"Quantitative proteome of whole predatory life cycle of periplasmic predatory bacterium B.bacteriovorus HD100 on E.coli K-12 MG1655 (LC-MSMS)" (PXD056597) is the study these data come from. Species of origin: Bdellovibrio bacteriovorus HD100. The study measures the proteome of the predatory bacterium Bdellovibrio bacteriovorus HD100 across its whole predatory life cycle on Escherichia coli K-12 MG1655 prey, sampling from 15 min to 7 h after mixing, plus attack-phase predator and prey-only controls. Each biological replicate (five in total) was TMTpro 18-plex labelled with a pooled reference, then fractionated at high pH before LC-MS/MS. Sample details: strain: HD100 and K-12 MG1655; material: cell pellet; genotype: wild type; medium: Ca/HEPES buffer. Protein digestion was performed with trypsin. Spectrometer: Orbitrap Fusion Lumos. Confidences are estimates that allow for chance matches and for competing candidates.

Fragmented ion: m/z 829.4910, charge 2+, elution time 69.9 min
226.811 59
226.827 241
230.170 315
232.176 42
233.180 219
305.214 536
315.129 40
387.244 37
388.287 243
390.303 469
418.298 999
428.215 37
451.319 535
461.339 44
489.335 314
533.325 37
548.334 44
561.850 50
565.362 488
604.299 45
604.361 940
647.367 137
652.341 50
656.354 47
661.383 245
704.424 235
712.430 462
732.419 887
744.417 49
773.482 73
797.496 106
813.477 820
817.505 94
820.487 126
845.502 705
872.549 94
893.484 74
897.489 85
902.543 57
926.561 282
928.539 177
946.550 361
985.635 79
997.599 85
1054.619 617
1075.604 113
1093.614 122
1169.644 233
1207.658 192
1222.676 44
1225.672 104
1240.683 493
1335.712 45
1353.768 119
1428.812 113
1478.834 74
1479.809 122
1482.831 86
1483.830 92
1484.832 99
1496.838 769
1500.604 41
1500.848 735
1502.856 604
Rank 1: [TMTpro]-IADGAITFNK[TMTpro]
Reliability: 0.99
Other contenders: nothing close
PTMs: a TMTpro tag on the N-terminus and a TMTpro tag on K10 | Chemical formula: C63[13C]14H126N14[15N]4O21 | Error: -1.3 ppm | Intensity explained: 67% | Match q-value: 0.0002 | From protein: Cell wall surface anchor family protein (Bd2872, Q6MJA9) | Position in protein: 322-331 | Observed mass: 1656.967 Da | Residues whose order the peaks leave open: none
Peak assignments: b_1 418.298 | b_3 604.361 | b_5 732.419 | y_4 813.477 | b_6 845.502 | y_7 1054.619 | cleaved tag 305.214 | y_1 451.319 | y_9 1240.683 | y_2 565.362 | a_1 390.303 | y_3 712.430 | b_7 946.550 | b_2 489.335 | y_5 926.561 | b_4 661.383 | a_5 704.424 | y_8 1169.644 | b_9 1207.658 | b_7-H2O 928.539 | parent-H2O 2+ 820.487 | b_8 1093.614 | b_8-H2O 1075.604 | a_6 817.505 | y_6 997.599 | y_2-NH3 548.334 | a_2 461.339 | y_9-H2O 1222.676 | int. ADGA 315.129